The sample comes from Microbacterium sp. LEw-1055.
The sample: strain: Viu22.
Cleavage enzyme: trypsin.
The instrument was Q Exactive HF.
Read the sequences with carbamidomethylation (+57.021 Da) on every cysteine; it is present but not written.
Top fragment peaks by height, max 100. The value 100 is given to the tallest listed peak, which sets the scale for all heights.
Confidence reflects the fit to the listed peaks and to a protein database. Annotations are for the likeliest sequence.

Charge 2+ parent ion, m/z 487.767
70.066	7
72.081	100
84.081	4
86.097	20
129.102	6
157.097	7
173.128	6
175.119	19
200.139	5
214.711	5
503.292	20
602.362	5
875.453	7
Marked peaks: 175.119 -> y_1 +R; 503.292 -> y_4 +TNL; 602.362 -> y_5 +V; 875.453 -> y_8 +GDT; 157.097 -> b_2 +VG; 129.102 -> a_2; 72.081 -> imm. V; 86.097 -> imm. L/I
Top candidate: VGDTVTNLR
Estimated probability: 99%
Elemental formula: C40H71N13O15
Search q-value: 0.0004
Neutral mass: 973.519 Da
Order not shown by the fragments: D3-T4, T6-L8